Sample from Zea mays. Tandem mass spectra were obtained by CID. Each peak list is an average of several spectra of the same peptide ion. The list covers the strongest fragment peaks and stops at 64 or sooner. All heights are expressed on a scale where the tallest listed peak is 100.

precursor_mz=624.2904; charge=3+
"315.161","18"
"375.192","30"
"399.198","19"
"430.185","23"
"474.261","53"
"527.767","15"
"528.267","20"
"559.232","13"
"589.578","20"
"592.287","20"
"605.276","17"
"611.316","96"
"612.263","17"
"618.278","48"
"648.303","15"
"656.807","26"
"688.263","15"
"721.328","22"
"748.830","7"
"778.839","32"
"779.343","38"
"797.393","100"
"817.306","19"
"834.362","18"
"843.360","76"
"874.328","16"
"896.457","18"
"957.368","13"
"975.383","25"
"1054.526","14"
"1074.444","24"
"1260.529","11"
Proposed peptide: GKEDEEEGTVWHVAER
Match probability: 99%
Not ruled out: none in contention
Formula: C79H119N23O30 | Monoisotopic mass: 1869.8493 Da | Matched intensity: 94% | Bonds covered: 13 of 15
Identified fragments: b3 = 315.161, y3 = 375.192, y6^2+ = 399.198, b4 = 430.185, y4 = 474.261, y9^2+ = 527.767, b5 = 559.232, y10^2+ = 592.287, y15^3+ = 605.276, y5 = 611.316, precursor-H2O^3+ = 618.278, y11-NH3^2+ = 648.303, y11^2+ = 656.807, b6 = 688.263, y12^2+ = 721.328, b13^2+ = 748.830, y13^2+ = 778.839, y13^2+ 13C = 779.343, y6 = 797.393, b7 = 817.306, y14-H2O^2+ = 834.362, y14^2+ = 843.360, b8 = 874.328, y7 = 896.457, b9-H2O = 957.368, b9 = 975.383, y9 = 1054.526, b10 = 1074.444, b11 = 1260.529